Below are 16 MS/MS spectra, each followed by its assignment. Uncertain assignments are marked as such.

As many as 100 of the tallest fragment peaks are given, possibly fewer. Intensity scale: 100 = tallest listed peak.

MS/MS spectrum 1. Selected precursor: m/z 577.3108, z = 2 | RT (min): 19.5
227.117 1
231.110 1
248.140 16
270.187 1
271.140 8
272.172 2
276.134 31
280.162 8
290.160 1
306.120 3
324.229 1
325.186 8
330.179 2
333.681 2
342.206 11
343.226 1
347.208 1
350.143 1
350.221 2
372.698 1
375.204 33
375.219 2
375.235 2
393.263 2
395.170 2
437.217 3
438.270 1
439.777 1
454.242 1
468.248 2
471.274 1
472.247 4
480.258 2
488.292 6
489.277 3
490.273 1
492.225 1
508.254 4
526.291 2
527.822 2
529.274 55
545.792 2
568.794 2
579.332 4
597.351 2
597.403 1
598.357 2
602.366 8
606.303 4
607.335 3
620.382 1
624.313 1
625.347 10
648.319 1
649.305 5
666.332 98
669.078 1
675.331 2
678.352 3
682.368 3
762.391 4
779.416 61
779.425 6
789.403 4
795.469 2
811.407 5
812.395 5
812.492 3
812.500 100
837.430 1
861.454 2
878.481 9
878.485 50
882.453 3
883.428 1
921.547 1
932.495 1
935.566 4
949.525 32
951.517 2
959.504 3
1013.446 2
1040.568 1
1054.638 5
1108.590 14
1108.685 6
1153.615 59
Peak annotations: y2 = 272.172, y4 = 472.247, y5 = 529.274, y6 = 666.332, y7 = 779.416, y8 = 878.485, y9 = 949.525, b2 = 276.134, b3 = 375.204, b4 = 488.292, b5 = 625.347, b6 = 682.368, b7 = 811.407, b8 = 882.453, y4-H2O = 454.242, y6-H2O = 648.319, y6-NH3 = 649.305, y7-NH3 = 762.391, y8-NH3 = 861.454, y9-NH3 = 932.495, b5-H2O = 607.335, a2 = 248.140, a3 = 347.208, a5 = 597.351, parent-NH3²⁺ = 568.794, parent = 1153.615, internal VLH = 350.221, internal HGEA = 395.170, internal LHGE = 437.217
Candidate peptides:
#1 (cam)-FAVLHGEAPR (0.80)
#2 none of these (0.20)

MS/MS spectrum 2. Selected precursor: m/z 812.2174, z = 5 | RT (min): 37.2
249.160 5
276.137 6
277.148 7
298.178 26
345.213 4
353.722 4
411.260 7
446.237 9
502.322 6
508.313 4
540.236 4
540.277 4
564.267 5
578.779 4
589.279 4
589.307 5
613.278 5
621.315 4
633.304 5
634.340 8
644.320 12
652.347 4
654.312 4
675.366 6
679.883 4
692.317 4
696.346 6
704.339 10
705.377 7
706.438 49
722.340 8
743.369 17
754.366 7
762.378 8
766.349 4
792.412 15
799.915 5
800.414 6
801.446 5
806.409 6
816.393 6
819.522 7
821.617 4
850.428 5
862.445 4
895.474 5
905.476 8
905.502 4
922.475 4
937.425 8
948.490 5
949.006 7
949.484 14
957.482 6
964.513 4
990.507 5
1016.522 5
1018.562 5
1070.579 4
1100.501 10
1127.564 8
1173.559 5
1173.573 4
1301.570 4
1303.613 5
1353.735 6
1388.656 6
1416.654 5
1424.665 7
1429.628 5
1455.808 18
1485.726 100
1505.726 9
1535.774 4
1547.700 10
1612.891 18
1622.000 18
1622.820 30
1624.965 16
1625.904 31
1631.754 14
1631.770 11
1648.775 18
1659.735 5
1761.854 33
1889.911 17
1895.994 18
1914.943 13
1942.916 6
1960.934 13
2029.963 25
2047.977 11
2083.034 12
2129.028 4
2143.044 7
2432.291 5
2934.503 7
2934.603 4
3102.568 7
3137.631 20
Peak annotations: y6 = 762.378, y8 = 990.507, y12 = 1388.656, y13 = 1485.726, y13²⁺ = 743.369, y14²⁺ = 799.915, y17 = 1895.994, y17²⁺ = 948.490, b5 = 564.267, b7 = 722.340, b15 = 1648.775, b16 = 1761.854, b17 = 1889.911, b18 = 1960.934, b18³⁺ = 654.312, b19 = 2047.977, b26³⁺ = 922.475, y5-NH3 = 644.320, b6-H2O = 633.304, b7-H2O = 704.339, b14-H2O²⁺ = 766.349, b18-H2O = 1942.916, b19-H2O = 2029.963, b20-H2O = 2143.044, b28-NH3 = 2934.503, a3 = 298.178, internal IPSL = 411.260, internal PSLLP = 508.313, y14²⁺ isotope = 800.414
Candidate peptides:
#1 DPLHTSAPEEFHTSVLQASIPSLLPPSVDVETC(cam)EKPK as its M+1 isotope (0.90)

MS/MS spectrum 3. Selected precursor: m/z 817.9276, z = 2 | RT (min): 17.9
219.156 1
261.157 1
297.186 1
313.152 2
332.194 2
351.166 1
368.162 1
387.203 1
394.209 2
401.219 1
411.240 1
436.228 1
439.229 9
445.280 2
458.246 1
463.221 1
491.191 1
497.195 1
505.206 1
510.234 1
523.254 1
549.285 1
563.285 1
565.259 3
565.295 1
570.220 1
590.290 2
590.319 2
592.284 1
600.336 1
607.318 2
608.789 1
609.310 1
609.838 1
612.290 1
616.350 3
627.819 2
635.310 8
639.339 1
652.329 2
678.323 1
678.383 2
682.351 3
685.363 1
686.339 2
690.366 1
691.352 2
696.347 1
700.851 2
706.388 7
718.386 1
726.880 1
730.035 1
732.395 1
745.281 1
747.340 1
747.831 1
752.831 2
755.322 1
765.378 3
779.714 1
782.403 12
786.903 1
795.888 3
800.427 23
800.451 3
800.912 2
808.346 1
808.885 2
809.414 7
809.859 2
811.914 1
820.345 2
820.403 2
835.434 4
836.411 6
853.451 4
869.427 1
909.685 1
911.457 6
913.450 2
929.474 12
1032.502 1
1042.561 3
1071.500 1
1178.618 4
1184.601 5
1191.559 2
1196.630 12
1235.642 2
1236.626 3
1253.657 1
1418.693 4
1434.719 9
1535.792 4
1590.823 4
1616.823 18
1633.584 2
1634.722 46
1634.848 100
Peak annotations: y2 = 261.157, y3 = 332.194, y4 = 445.280, y6 = 616.350, y8 = 800.427, y9 = 929.474, y10 = 1042.561, y12 = 1196.630, y13 = 1253.657, y14²⁺ = 691.352, y15²⁺ = 726.880, y16 = 1535.792, b5 = 439.229, b8 = 706.388, b9 = 835.434, y7-H2O = 685.363, y9-H2O = 911.457, y12-H2O = 1178.618, y13-H2O = 1235.642, y13-NH3 = 1236.626, y14-H2O²⁺ = 682.351, a5 = 411.240, parent-NH3²⁺ = 809.414, parent = 1634.848
Candidate peptides:
#1 VT(-h2o)AQGPGLEPSGNIANK (0.85)
#2 none of these (0.15)

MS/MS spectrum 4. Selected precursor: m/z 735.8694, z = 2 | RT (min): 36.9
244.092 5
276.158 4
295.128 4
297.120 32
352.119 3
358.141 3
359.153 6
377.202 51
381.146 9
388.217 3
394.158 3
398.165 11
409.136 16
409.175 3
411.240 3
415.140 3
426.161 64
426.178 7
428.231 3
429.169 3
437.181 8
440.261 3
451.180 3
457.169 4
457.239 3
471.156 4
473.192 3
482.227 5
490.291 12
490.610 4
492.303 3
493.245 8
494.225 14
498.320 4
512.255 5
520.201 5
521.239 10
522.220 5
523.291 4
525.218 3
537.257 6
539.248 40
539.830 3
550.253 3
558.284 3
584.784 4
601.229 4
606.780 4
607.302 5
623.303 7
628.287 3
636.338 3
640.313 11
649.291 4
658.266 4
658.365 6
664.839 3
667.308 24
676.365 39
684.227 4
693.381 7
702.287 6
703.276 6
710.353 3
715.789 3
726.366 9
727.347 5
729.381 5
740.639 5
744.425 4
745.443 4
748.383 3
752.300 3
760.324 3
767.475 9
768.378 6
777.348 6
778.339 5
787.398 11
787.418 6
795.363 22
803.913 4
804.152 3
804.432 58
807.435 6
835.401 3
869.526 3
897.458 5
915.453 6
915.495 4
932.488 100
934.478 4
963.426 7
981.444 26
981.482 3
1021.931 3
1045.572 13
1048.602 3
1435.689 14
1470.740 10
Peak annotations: y2 = 276.158, y3 = 377.202, y4 = 490.291, y5 = 676.365, y6 = 804.432, y7 = 932.488, y8 = 1045.572, y8²⁺ = 523.291, b3 = 297.120, b4 = 426.161, b5 = 539.248, b6 = 667.308, b7 = 795.363, b8 = 981.444, y5-H2O = 658.365, y6-NH3 = 787.398, y7-NH3 = 915.453, b4-NH3 = 409.136, b5-H2O = 521.239, b5-NH3 = 522.220, b6-H2O = 649.291, b7-H2O = 777.348, b7-NH3 = 778.339, b8-H2O = 963.426, a4 = 398.165, parent-NH3²⁺ = 727.347, internal NE = 244.092, internal QWI = 428.231
Candidate peptides:
#1 (pyro)-EANELQQWITEK (0.75)
#2 none of these (0.25)

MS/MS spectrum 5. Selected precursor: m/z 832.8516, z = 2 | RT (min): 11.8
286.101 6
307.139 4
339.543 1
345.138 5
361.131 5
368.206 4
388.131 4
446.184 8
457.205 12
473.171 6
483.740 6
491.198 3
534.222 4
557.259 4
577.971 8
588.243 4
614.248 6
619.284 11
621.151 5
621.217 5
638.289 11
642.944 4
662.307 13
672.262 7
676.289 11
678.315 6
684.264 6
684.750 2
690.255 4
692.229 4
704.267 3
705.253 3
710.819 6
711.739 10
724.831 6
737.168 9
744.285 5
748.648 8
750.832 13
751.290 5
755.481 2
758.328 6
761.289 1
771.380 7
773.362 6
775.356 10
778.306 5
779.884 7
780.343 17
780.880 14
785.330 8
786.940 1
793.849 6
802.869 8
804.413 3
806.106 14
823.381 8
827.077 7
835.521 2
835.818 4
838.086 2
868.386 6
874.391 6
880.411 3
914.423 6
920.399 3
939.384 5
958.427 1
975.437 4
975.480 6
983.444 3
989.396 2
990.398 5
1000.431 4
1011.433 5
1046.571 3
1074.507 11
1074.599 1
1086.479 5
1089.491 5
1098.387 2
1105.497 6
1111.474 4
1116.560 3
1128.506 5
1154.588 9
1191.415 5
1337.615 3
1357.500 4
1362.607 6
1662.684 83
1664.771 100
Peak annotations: y5 = 676.289, y6 = 775.356, y8 = 975.437, b3 = 361.131, b6 = 690.255, b7 = 761.289, b9 = 989.396, y6-NH3 = 758.328, y9-H2O = 1086.479
Candidate peptides:
#1 (cam)-SSEAEEAEVEEDQR (0.15)
#2 SSEAE(cam)EAEVEEDQR (0.10)
#3 none of these (0.75)

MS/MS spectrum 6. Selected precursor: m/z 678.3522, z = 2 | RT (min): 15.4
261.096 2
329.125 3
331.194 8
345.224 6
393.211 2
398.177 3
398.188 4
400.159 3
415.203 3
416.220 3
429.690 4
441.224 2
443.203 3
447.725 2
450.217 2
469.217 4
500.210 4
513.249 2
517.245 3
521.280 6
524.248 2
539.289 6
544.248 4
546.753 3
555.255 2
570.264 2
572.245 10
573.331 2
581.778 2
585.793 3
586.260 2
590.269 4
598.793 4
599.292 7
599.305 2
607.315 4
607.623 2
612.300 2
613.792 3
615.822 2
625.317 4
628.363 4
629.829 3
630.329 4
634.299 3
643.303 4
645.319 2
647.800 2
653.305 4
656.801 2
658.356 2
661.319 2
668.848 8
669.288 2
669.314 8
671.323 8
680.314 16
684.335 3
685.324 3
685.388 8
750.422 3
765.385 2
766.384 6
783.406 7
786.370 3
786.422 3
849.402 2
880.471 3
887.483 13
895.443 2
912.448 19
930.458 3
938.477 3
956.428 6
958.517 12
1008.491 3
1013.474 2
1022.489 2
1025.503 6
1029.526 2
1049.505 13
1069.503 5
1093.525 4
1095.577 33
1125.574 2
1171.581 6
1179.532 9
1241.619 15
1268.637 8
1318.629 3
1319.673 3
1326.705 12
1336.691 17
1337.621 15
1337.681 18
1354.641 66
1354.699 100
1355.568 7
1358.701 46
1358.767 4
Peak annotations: y3 = 331.194, y6 = 628.363, y7 = 685.388, y8 = 786.422, y9 = 887.483, y10 = 958.517, y11 = 1095.577, y12²⁺ = 629.829, b3 = 398.177, b4 = 469.217, b5 = 570.264, b6 = 671.323, b9 = 938.477, b10 = 1025.503, b10²⁺ = 513.249, y11-H2O²⁺ = 539.289, y12-NH3 = 1241.619, b6-H2O = 653.305, a4 = 441.224, y12²⁺ isotope = 630.329
Candidate peptides:
#1 PYHATTGPLSPSK (0.99)

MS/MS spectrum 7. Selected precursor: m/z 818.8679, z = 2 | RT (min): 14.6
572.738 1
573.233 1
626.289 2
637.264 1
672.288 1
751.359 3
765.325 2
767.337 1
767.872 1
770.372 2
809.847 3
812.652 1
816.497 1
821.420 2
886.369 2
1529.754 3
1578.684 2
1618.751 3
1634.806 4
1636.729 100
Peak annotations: y6 = 751.359, b5 = 626.289, b7 = 886.369, b9²⁺ = 572.738, b11²⁺ = 672.288, parent-H2O²⁺ = 809.847, parent = 1636.729
Candidate peptides:
#1 (cam)-RPAEDMEEEQAFK (0.20)
#2 RPAE(cam)DMEEEQAFK (0.10)
#3 RPAED(cam)MEEEQAFK (0.05)
#4 none of these (0.65)

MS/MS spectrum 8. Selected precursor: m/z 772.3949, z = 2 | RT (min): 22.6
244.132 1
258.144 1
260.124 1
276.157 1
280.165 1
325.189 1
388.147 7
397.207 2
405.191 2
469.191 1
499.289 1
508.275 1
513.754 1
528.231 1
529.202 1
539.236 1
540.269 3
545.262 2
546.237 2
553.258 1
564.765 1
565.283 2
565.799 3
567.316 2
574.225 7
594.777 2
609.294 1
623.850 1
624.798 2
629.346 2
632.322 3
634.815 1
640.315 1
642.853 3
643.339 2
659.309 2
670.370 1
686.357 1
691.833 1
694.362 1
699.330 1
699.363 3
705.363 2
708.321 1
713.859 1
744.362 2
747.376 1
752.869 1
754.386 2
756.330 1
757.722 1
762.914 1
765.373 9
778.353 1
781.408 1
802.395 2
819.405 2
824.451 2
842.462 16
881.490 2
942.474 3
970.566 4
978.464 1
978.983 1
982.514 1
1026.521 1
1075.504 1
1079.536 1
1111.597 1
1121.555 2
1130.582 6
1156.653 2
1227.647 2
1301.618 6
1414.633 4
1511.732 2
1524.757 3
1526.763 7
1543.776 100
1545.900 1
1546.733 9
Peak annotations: y2 = 276.157, y3 = 405.191, y5 = 632.322, y7 = 842.462, y8 = 970.566, y9 = 1156.653, y10²⁺ = 642.853, b3 = 388.147, b4 = 574.225, b8²⁺ = 513.754, b10²⁺ = 634.815, b11²⁺ = 699.330, y2-H2O = 258.144, y7-H2O = 824.451, b9-H2O = 1121.555, parent = 1543.776
Candidate peptides:
#1 (cam)-SDQWKPLNLEEK (0.65)
#2 SD(cam)QWKPLNLEEK (0.05)
#3 none of these (0.30)

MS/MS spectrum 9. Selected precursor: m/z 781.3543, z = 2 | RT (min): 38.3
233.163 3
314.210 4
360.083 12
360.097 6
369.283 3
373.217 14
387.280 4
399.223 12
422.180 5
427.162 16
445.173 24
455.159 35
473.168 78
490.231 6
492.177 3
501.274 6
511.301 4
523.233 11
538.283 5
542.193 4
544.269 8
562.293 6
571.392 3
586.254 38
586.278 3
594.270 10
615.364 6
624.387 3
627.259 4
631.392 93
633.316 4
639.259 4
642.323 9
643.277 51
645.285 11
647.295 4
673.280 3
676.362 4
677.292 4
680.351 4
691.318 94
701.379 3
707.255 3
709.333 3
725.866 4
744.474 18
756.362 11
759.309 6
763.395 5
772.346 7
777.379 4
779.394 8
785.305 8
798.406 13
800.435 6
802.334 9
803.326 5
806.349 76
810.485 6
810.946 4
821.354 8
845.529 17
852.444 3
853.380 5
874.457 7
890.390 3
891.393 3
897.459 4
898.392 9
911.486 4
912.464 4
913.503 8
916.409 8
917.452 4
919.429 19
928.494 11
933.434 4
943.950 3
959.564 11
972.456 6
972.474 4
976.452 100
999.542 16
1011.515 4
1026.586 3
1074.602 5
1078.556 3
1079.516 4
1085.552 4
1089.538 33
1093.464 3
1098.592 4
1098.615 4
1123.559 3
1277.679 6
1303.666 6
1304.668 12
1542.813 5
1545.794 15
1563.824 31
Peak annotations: y3 = 422.180, y4 = 523.233, y5 = 594.270, y6 = 691.318, y7 = 806.349, y8 = 919.429, y9 = 976.452, y10 = 1089.538, b3 = 360.083, b4 = 473.168, b5 = 586.254, b6 = 643.277, b7 = 756.362, b4-H2O = 455.159, b8-H2O = 853.380, a4 = 445.173, parent-H2O²⁺ = 772.346, internal SLL = 314.210, internal LGLD = 399.223
Candidate peptides:
#1 C(pyrocam)ESLLGLDPATC(cam)SR (0.70)
#2 none of these (0.30)

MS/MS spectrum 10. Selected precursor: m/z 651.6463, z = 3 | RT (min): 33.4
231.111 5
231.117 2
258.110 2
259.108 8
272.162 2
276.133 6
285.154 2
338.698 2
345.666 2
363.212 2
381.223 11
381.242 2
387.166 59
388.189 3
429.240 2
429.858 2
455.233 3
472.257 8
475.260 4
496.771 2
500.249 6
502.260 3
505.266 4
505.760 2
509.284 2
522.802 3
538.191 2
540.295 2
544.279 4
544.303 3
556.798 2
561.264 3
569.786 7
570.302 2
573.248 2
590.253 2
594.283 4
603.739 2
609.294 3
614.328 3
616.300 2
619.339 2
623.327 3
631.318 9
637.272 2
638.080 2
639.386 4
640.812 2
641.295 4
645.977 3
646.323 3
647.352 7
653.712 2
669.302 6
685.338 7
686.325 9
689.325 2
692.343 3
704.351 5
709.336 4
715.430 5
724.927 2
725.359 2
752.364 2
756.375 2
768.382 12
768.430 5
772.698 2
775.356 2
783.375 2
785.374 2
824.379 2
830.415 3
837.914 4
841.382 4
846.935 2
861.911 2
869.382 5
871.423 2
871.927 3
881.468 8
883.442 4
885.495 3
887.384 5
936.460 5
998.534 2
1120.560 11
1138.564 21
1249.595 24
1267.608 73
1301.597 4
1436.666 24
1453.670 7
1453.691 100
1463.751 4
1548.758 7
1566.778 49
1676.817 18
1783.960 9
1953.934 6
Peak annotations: y3 = 381.223, y4 = 544.279, y5 = 631.318, y6 = 768.382, y7 = 881.468, y8²⁺ = 505.266, y9 = 1138.564, y9²⁺ = 569.786, y10 = 1267.608, y11 = 1453.691, y12 = 1566.778, b2 = 259.108, b3 = 387.166, b4 = 500.249, b5 = 686.325, y3-H2O = 363.212, y9-H2O = 1120.560, y9-NH3²⁺ = 561.264, y10-H2O = 1249.595, y11-NH3 = 1436.666, y12-H2O = 1548.758, y13-H2O = 1676.817, b5-NH3 = 669.302, a2 = 231.111, a4 = 472.257, parent-NH3³⁺ = 645.977, internal EQ = 258.110, internal FQ = 276.133
Candidate peptides:
#1 (pyro)-EFQLWEEQLHSYPHK (0.75)
#2 none of these (0.25)

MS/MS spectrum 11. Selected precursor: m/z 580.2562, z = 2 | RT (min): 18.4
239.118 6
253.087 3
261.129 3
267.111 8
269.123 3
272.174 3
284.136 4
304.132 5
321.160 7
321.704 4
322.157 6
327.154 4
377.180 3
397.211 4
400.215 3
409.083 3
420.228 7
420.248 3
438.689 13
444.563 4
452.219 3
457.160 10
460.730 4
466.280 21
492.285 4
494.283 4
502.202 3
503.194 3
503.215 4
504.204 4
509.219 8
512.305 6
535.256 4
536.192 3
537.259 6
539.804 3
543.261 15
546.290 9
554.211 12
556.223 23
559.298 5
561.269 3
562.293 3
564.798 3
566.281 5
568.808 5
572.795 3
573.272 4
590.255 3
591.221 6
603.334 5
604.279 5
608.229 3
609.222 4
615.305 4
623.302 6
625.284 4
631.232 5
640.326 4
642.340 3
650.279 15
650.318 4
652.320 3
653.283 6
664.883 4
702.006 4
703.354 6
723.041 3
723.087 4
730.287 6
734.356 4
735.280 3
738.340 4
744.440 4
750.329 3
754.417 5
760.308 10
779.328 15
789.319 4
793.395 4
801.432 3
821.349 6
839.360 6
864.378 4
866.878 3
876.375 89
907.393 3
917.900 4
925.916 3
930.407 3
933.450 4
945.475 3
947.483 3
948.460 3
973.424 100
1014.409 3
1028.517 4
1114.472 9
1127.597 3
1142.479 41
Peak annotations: y2 = 321.160, y3 = 420.228, y4 = 535.256, y5 = 650.279, y6 = 779.328, y7 = 876.375, y7²⁺ = 438.689, y8 = 973.424, b2 = 284.136, b7 = 839.360, y2-NH3 = 304.132, b7-H2O = 821.349, internal PEDD = 457.160, internal PPEDD = 554.211, internal PEDDV = 556.223
Candidate peptides:
#1 WPPEDDVC(pam)K (0.75)
#2 none of these (0.25)

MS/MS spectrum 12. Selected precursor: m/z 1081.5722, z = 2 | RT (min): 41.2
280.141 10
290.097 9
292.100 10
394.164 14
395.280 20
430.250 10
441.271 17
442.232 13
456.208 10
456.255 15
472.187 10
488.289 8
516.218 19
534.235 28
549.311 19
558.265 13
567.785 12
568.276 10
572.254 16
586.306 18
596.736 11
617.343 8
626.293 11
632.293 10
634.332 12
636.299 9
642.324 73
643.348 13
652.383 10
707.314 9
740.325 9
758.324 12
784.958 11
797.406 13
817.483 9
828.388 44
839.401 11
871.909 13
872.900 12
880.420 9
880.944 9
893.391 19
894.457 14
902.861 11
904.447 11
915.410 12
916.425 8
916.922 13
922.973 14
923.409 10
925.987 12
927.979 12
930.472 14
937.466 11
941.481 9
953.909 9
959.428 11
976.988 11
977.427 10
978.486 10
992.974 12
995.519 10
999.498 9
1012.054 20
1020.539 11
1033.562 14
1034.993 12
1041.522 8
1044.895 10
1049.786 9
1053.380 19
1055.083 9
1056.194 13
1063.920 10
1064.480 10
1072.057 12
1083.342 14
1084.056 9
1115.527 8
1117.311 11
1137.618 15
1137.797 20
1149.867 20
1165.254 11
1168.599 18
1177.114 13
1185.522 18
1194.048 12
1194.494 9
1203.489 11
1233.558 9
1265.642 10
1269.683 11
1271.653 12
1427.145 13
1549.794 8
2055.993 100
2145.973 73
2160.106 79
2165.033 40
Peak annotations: y6 = 642.324, y7 = 828.388, y8 = 941.481, y11 = 1168.599, y18-NH3²⁺ = 999.498
Candidate peptides:
#1 FLEVQYLTGGLIE(cam)PDTPGR (0.40)
#2 none of these (0.60)

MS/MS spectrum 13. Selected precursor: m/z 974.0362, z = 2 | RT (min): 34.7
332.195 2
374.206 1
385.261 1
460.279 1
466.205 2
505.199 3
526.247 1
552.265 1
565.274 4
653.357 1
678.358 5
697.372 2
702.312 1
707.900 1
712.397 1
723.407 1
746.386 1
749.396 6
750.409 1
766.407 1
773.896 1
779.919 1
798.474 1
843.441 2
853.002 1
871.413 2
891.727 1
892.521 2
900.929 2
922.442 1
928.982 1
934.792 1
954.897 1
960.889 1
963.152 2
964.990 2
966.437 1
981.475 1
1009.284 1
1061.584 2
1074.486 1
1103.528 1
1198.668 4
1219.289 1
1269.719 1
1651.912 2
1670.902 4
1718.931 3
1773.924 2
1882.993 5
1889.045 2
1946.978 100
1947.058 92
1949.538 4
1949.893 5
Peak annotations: y4 = 460.279, y11 = 1198.668, y12 = 1269.719, b4 = 466.205, b5 = 565.274, b6 = 678.358, b7 = 749.396, b15²⁺ = 779.919, parent = 1947.058
Candidate peptides:
#1 GH(cam)VDVLAPTVQELAALEK (0.25)
#2 (cam)-GHVDVLAPTVQELAALEK (0.05)
#3 GHVD(cam)VLAPTVQELAALEK (0.05)
#4 none of these (0.65)

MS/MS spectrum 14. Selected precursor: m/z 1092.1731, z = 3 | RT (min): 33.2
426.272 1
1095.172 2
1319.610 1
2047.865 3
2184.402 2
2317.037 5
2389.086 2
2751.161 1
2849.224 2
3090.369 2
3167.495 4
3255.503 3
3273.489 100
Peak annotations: y20 = 2317.037, y25 = 2849.224, y28 = 3090.369, b5 = 426.272
Candidate peptides:
#1 ALGALVDSC(cam)APGLC(cam)PDWDSW(diox)DASKPVNNAR (0.15)
#2 ALGALVDSC(cam)APGLC(cam)PDW(diox)DSWDASKPVNNAR (0.15)
#3 none of these (0.70)

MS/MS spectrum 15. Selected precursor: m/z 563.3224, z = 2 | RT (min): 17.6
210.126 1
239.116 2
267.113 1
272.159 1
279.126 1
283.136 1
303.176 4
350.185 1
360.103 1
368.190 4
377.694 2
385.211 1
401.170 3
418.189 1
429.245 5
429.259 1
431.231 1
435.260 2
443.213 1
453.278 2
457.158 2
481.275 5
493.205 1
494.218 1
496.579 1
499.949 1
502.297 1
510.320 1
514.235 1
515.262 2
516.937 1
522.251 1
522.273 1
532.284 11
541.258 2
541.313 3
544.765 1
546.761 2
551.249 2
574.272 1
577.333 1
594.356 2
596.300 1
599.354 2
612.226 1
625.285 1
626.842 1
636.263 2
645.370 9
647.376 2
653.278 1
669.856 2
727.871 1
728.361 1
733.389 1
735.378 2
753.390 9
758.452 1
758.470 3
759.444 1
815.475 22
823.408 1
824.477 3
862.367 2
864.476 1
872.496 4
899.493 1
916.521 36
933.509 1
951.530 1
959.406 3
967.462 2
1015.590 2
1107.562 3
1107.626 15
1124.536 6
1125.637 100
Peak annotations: none
Candidate peptides: unidentified

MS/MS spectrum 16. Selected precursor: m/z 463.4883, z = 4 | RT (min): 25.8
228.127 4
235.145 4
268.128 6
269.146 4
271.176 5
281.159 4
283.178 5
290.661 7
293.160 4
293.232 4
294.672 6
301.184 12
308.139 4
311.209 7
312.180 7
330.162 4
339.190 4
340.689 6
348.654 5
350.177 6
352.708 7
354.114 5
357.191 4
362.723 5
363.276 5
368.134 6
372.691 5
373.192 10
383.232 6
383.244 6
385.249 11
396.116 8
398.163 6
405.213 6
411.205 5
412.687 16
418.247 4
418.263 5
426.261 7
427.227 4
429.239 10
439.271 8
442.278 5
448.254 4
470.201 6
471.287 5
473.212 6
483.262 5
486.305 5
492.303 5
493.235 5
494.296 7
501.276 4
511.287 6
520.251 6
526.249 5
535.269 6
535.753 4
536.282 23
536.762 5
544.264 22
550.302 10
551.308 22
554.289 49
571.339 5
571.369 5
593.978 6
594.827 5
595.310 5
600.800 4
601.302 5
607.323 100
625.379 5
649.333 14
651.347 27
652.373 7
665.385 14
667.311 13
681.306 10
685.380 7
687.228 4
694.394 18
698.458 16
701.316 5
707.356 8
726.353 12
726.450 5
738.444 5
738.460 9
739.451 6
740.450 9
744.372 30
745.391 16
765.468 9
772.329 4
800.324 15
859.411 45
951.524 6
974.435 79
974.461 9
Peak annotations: y4 = 550.302, y5 = 607.323, y6 = 744.372, y6²⁺ = 372.691, y7 = 859.411, y8 = 974.435, y9²⁺ = 544.264, y10²⁺ = 600.800, y11²⁺ = 649.333, y16³⁺ = 593.978, b5 = 439.271, b6 = 554.289, b7 = 651.347, y2-NH3 = 271.176, y3-NH3 = 418.247, y9-NH3²⁺ = 535.753, b4-H2O = 293.160, b6-H2O = 536.282, internal S(-h2o)LK = 311.209, y10²⁺ isotope = 601.302
Candidate peptides:
#1 AGS(-h2o)LKDPLLDDHGDFIR (0.55)
#2 AGSLKD(-h2o)PLLDDHGDFIR (0.30)
#3 none of these (0.15)

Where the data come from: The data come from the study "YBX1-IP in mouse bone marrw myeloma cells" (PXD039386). The biological source of the sample is Mus musculus. Sample details: material: bone marrow myeloma cells; treatment: immunoprecipitation with anti-YBX1 antibody; extract: YBX1 immunoprecipitate, in-gel trypsin digest. For digestion, trypsin was used. Mass spectrometer Q Exactive HF, fragmentation CID.